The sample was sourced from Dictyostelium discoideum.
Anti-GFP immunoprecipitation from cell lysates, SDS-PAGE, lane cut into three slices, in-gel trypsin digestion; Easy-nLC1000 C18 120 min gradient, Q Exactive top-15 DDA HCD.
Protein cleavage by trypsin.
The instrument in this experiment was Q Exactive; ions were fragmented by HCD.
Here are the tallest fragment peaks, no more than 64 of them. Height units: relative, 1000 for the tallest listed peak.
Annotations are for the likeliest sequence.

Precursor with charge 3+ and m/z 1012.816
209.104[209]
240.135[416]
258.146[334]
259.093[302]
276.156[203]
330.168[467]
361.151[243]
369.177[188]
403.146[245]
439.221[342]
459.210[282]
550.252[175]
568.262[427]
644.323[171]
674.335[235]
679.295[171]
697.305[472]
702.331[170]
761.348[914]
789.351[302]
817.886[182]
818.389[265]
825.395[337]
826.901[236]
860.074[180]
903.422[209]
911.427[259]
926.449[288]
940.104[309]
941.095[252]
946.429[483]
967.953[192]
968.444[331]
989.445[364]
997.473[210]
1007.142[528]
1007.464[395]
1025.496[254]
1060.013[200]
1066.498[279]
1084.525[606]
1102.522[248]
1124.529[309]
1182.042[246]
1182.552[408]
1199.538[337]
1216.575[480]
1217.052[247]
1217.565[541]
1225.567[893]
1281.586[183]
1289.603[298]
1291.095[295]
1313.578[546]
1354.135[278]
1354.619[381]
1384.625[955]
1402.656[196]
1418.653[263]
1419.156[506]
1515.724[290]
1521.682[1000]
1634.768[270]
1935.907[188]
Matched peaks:
276.156 → y2 +EK
439.221 → y3 +Y
568.262 → y4 +E
697.305 → y5 +E
825.395 → y6 +K
926.449 → y7 +T
997.473 → y8 +A
1084.525 → y9 +S
1199.538 → y10 +D
1313.578 → y11 +N
1384.625 → y12 +A
1521.682 → y13 +H
761.348 → y13++
1634.768 → y14 +L
817.886 → y14++
967.953 → y16++ +NW
1060.013 → y18++ +AI
1124.529 → y19++ +E
1182.042 → y20++ +D
1225.567 → y21++ +S
1289.603 → y22++ +K
1354.135 → y23++ +E
1418.653 → y24++ +E
330.168 → b3 +TVE
459.210 → b4 +E
674.335 → b6 +KS
789.351 → b7 +D
989.445 → b9 +EA
1102.522 → b10 +I
1216.575 → b11 +N
1402.656 → b12 +W
1515.724 → b13 +L
826.901 → b14++ +H
258.146 → y2-H2O
550.252 → y4-H2O
679.295 → y5-H2O
1066.498 → y9-H2O
1217.052 → y21-NH3++
818.389 → b14-NH3++
1935.907 → b17-NH3
968.444 → b17-NH3++
1291.095 → b23-NH3++
1007.142 → precursor-NH3+++
209.104 → internal HA
259.093 → internal EE
403.146 → internal SDEA
1182.552 → y20++ isotope
1419.156 → y24++ isotope
Proposed peptide: TVEEKSDEAINWLHANDSATKEEYEK - very strong, 99%
Molecular formula: C130H198N34O50
Monoisotopic mass: 3035.3996 Da
Intensity explained: 79%
Cleavages seen: 23 of 25
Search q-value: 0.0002
Protein: Heat shock cognate 70 kDa protein 2 (hspE-1, Q557E0)
Protein positions: 568-593
Taxon: Dictyostelium discoideum
Neutral mass: 3035.426 Da
Stretches of unproven order: T1-V2, E25-K26